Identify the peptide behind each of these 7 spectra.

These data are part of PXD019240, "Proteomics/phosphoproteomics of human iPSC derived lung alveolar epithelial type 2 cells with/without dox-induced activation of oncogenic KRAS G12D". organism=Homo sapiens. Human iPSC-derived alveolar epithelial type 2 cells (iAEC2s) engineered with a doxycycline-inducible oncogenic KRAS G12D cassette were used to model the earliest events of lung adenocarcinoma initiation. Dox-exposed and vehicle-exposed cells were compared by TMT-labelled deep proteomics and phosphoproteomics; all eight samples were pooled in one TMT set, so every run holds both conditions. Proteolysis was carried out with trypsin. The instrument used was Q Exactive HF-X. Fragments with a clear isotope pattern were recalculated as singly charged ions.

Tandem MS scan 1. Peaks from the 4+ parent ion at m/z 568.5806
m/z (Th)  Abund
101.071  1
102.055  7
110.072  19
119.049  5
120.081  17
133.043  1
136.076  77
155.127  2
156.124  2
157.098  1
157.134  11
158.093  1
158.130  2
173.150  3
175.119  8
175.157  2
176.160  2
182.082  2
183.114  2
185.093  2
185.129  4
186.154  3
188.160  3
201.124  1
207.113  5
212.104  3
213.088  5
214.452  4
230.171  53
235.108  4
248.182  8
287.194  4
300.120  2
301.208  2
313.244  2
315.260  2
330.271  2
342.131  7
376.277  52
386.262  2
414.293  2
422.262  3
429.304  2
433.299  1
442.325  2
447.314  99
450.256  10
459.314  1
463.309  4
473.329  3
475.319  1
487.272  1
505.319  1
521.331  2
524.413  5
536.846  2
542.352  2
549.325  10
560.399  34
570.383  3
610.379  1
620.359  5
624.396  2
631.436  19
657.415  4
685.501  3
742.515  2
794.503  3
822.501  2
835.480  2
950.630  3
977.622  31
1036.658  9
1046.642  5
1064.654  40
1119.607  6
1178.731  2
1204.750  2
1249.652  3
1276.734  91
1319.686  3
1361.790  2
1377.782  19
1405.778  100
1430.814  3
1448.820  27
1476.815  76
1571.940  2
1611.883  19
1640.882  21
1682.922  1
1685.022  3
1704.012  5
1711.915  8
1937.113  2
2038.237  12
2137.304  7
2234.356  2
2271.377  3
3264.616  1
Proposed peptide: [TMT6plex]-GYVAK[TMT6plex]SPDEAYAIAK[TMT6plex] with an M+1 precursor
Assignment confidence: very high, 99%
Lower-ranked matches: n/a
Mods: a TMT 6/10/11-plex tag on the N-terminus, a TMT 6/10/11-plex tag on K5 and a TMT 6/10/11-plex tag on K15
Share of listed intensity explained: 76%
Bonds covered: 13 of 14
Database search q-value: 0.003
Residues the ladder does not order: P7-D8
Interpreted peaks:
ion	m/z
E immonium	102.055
Y immonium	136.076
SP-CO internal	157.098
AI-CO internal	157.134
SP internal	185.093
AI internal	185.129
AY-CO internal	207.113
PD internal	213.088
whole tag	230.171
AY internal	235.108
b1	287.194
SPD internal	300.120
PDE internal	342.131
y1	376.277
a2	422.262
y2-H2O	429.304
y2	447.314
b2	450.256
a3	521.331
K[TMT6plex]SP internal	542.352
b3	549.325
y3	560.399
b4	620.359
y4	631.436
y5	794.503
b5	977.622
a6	1036.658
b6-H2O	1046.642
b6	1064.654
b8	1276.734
a9	1377.782
b9	1405.778
a10	1448.820
b10	1476.815

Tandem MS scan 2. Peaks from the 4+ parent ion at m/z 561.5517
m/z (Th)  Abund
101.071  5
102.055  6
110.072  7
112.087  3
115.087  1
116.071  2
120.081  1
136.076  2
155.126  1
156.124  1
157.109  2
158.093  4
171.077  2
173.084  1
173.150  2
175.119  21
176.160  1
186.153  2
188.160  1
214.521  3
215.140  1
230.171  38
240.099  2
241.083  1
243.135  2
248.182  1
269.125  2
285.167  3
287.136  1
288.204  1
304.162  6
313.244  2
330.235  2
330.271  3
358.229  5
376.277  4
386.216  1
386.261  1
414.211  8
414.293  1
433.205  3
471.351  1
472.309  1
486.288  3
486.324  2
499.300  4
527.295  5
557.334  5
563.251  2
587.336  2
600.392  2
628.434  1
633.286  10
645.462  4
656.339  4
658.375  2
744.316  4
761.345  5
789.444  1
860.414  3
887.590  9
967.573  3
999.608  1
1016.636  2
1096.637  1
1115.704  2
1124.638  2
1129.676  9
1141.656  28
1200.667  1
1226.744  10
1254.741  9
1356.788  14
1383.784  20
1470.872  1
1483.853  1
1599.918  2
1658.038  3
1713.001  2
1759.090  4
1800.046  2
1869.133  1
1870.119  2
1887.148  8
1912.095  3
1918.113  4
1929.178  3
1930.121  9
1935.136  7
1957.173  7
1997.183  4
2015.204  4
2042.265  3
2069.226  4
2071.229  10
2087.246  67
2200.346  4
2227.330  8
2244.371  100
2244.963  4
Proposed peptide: RQEIEQK[TMT6plex]LEVQAEEER
Assignment confidence: very high, 99%
Lower-ranked matches: n/a
Mods: a TMT 6/10/11-plex tag on K7
Mass error: +0.9 ppm
Share of listed intensity explained: 35%
Bonds covered: 12 of 15
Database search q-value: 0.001
Residues the ladder does not order: R1-Q2, Q6-K7, A12-E13
Interpreted peaks:
ion	m/z
Q immonium	101.071
E immonium	102.055
R-NH3 immonium	112.087
y1-H2O	157.109
y1-NH3	158.093
y1	175.119
whole tag	230.171
b2	285.167
y2-NH3	287.136
y2	304.162
a3	386.216
b3	414.211
y3	433.205
a4	499.300
b4	527.295
K[TMT6plex]LE internal	600.392
y5	633.286
b5	656.339
y6-NH3	744.316
y6	761.345
y7	860.414
b7-NH3	1124.638
b7	1141.656
a8	1226.744
b8	1254.741
b9	1383.784

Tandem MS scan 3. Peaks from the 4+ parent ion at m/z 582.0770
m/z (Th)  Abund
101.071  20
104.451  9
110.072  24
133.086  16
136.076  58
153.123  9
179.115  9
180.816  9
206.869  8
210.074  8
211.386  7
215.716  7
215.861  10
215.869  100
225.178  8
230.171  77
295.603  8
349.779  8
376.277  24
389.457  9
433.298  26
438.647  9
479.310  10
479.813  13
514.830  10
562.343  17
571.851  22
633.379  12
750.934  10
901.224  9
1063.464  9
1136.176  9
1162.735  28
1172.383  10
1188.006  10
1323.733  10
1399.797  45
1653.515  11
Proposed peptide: [TMT6plex]-ELQK[TMT6plex]ANQEQYAEGK[TMT6plex] with an M+2 precursor
Assignment confidence: very high, 98%
Lower-ranked matches: n/a
Mods: a TMT 6/10/11-plex tag on the N-terminus, a TMT 6/10/11-plex tag on K4 and a TMT 6/10/11-plex tag on K14
Share of listed intensity explained: 48%
Bonds covered: 8 of 13
Residues the ladder does not order: E1-K4, Q7-E8, Q9-Y10
Interpreted peaks:
ion	m/z
Q immonium	101.071
Y immonium	136.076
whole tag	230.171
y1	376.277
y2	433.298
b4^2	479.310
b4^2 13C	479.813
b5^2	514.830
y3	562.343
b6^2	571.851
y4	633.379
b8	1399.797

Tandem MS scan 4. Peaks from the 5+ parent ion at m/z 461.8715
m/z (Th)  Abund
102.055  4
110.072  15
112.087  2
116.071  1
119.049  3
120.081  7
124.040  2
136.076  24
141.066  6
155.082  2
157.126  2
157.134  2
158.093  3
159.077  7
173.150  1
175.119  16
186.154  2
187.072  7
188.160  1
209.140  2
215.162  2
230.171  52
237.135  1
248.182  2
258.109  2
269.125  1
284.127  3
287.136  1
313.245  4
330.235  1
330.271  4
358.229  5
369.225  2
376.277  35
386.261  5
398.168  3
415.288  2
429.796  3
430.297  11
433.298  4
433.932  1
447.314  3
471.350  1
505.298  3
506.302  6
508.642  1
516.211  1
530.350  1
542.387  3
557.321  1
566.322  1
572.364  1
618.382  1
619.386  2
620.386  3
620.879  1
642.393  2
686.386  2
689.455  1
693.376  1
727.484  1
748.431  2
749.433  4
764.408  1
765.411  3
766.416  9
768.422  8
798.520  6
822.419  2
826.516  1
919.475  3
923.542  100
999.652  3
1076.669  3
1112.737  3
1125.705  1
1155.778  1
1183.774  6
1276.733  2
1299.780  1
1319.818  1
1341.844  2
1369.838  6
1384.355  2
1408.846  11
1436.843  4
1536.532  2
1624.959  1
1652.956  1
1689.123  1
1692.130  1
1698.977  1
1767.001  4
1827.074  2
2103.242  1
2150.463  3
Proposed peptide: GEALK[TMT6plex]FHK[TMT6plex]PGENYK[TMT6plex]
Assignment confidence: very high, 99%
Lower-ranked matches: n/a
Mods: a TMT 6/10/11-plex tag on K5, a TMT 6/10/11-plex tag on K8 and a TMT 6/10/11-plex tag on K14
Mass error: +0.5 ppm
Share of listed intensity explained: 38%
Bonds covered: 7 of 13
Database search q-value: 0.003
Residues the ladder does not order: G1-E2, L4-K8, P9-G10
Interpreted peaks:
ion	m/z
E immonium	102.055
H immonium	110.072
F immonium	120.081
Y immonium	136.076
a2	159.077
b2	187.072
whole tag	230.171
b3	258.109
PGE internal	284.127
y1	376.277
PGEN internal	398.168
b10^3	508.642
ALK[TMT6plex] internal	542.387
K[TMT6plex]FH internal	642.393
ALK[TMT6plex]F internal	689.455
y5-NH3	822.419
y6-NH3	919.475
K[TMT6plex]FHK[TMT6plex] internal	999.652
y7-NH3	1276.733
a8	1341.844
b8	1369.838
a11	1624.959
b11	1652.956
b12	1767.001

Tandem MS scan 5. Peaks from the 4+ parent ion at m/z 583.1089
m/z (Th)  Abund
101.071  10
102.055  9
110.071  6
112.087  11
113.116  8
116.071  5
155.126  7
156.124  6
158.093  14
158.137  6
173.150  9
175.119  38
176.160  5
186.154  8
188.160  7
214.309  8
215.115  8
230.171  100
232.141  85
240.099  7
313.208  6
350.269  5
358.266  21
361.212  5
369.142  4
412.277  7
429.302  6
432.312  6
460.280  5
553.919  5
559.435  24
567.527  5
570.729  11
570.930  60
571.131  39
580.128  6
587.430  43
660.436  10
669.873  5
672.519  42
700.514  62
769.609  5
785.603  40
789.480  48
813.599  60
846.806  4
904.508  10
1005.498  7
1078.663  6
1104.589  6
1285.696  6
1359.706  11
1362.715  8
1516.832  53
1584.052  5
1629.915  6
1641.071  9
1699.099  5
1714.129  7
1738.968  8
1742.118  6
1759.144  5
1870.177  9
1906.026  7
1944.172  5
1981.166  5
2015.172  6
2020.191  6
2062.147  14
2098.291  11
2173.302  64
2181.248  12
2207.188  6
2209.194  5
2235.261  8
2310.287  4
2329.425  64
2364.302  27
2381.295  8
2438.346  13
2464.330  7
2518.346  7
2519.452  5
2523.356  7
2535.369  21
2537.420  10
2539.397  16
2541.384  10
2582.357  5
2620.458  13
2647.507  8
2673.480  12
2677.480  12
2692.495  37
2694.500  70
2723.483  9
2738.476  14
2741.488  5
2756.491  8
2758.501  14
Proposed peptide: [TMT6plex]-K[TMT6plex]LLPGK[TMT6plex]GTTGTQLN[Deamidated]GR
Assignment confidence: very high, 98%
Lower-ranked matches: n/a
Mods: a TMT 6/10/11-plex tag on the N-terminus, a TMT 6/10/11-plex tag on K1, a TMT 6/10/11-plex tag on K6 and deamidation on N14
Mass error: -1.4 ppm
Share of listed intensity explained: 44%
Bonds covered: 10 of 15
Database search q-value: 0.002
Residues the ladder does not order: P4-K6, G7-T9, L13-N14
Interpreted peaks:
ion	m/z
Q immonium	101.071
R-NH3 immonium	112.087
y1-NH3	158.093
y1	175.119
y2-NH3	215.115
whole tag	230.171
y2	232.141
a1	559.435
b1	587.430
a2	672.519
b2	700.514
a3	785.603
b3	813.599
y10	1005.498
y13	1516.832
b9	1584.052
y14	1629.915
b10	1641.071
a11	1714.129
b11	1742.118
b12	1870.177
b14	2098.291
p	2329.425

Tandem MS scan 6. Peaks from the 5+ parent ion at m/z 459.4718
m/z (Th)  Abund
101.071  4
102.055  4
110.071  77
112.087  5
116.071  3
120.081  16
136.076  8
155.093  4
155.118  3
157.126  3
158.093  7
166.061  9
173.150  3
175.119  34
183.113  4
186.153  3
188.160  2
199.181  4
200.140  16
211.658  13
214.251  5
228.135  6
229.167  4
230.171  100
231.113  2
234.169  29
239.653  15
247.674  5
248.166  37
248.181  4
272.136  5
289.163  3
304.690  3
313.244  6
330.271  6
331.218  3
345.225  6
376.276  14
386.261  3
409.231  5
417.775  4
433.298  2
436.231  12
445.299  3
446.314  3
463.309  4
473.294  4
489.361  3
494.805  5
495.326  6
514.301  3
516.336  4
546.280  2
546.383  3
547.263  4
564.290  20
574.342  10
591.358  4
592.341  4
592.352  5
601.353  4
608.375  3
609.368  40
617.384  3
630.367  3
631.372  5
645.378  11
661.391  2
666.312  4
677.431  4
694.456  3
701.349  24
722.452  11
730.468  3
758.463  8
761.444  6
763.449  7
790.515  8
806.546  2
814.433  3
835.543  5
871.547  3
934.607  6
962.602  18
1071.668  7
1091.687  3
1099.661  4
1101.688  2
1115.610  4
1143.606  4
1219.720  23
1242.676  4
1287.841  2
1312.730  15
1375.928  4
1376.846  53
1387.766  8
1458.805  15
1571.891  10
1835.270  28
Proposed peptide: [TMT6plex]-KHNLLASK[TMT6plex]EIHQFNR
Assignment confidence: high, 85%
Lower-ranked matches: K[TMT6plex]HNLLASK[TMT6plex]EIHQFNR [very low, 15%]
Mods: a TMT 6/10/11-plex tag on the N-terminus and a TMT 6/10/11-plex tag on K8
Mass error: +0.2 ppm
Share of listed intensity explained: 53%
Bonds covered: 11 of 14
Residues the ladder does not order: K1-H2, S7-E9
Interpreted peaks, assuming the first:
ion	m/z
Q immonium	101.071
E immonium	102.055
H immonium	110.071
R-NH3 immonium	112.087
F immonium	120.081
y1-NH3	158.093
y1	175.119
whole tag	230.171
b2-NH3^2	239.653
b2^2	248.166
y2-NH3	272.136
y2	289.163
a1	330.271
y3	436.231
b2	495.326
ASK[TMT6plex] internal	516.336
y4-H2O	546.280
y4-NH3	547.263
y4	564.290
SK[TMT6plex]E internal	574.342
b3-H2O	591.358
b3-NH3	592.341
b3	609.368
ASK[TMT6plex]E internal	645.378
a4	694.456
y5	701.349
b4	722.452
y6	814.433
b5	835.543
y9	1387.766
y10	1458.805
y11	1571.891

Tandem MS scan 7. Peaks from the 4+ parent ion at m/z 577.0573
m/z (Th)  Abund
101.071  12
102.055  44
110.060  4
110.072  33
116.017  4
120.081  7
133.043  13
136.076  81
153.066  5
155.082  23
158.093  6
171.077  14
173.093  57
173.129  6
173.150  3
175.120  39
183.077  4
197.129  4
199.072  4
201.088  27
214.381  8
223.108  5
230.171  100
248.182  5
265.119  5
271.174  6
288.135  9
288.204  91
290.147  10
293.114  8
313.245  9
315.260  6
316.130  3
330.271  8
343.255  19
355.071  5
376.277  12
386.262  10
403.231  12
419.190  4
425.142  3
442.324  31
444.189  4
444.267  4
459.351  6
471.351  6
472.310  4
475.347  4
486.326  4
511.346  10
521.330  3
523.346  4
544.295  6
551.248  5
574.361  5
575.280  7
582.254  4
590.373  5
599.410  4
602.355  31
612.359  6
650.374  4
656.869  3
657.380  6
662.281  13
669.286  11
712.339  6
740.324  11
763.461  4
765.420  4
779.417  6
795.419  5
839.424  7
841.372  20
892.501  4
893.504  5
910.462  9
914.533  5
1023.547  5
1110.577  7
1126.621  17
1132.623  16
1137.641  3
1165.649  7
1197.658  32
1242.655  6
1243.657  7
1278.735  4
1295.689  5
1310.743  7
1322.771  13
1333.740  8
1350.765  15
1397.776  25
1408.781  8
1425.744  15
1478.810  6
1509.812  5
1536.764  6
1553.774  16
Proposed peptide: [TMT6plex]-LVC[Carbamidomethyl]YNNK[TMT6plex]ITASYEDR with an M+1 precursor
Assignment confidence: very high, 99%
Lower-ranked matches: n/a
Mods: a TMT 6/10/11-plex tag on the N-terminus, carbamidomethylation on C3 and a TMT 6/10/11-plex tag on K7
Share of listed intensity explained: 38%
Bonds covered: 12 of 14
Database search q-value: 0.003
Residues the ladder does not order: N5-K7
Interpreted peaks:
ion	m/z
E immonium	102.055
C(cam) immonium	133.043
Y immonium	136.076
y1-NH3	158.093
y1	175.120
whole tag	230.171
y2	290.147
a1	315.260
b1	343.255
y3	419.190
b2	442.324
a3	574.361
y4	582.254
b3	602.355
y5	669.286
y6	740.324
b4	765.420
y7	841.372
a7	1322.771
b7-NH3	1333.740
b7	1350.765